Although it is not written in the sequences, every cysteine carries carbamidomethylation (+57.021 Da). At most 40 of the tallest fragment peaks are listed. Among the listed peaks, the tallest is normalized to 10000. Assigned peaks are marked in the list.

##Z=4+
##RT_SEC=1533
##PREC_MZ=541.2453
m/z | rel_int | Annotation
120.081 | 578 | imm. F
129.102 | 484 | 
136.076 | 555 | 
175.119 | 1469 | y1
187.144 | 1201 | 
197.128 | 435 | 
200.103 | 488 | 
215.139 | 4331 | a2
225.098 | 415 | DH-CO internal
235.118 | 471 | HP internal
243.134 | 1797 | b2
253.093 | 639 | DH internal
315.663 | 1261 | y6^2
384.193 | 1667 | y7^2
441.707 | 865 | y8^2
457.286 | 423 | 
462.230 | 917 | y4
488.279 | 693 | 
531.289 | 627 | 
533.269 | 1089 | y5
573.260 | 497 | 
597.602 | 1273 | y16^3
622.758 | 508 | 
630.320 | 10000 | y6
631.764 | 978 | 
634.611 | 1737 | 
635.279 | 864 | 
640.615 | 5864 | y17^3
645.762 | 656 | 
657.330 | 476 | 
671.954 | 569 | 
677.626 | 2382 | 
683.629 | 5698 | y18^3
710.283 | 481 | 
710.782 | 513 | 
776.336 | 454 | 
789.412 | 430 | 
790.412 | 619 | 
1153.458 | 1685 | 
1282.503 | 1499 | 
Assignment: LEEGRQSSMFDDHPASAER, near certain, 99%
Modifications: none
Calculated mass: 2160.9494 Da
Share of listed intensity explained: 67%
Bonds covered: 9 of 18
From protein: Metalloprotease LoiP (loiP, P25894)
Position in protein: 220-238
Neutral mass: 2160.952 Da
Residues the ladder does not order: G4-D11, S16-E18

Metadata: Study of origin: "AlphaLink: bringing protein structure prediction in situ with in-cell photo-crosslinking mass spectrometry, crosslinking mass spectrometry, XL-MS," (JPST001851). The sample comes from Escherichia coli. Recorded for this sample: run type: fraction series; strain: K12; material: cells; treatment: photo-leucine labelling and in-cell UV crosslinking; dose: 0.75 mM photo-leucine; time: 22 h growth; medium: M9 minimal medium with 0.2% glucose; extract: membrane fraction, crosslinked peptides enriched by SCX and SEC; fraction: SCX20_SEC10. The digesting enzyme was trypsin. The instrument was Orbitrap Fusion Lumos.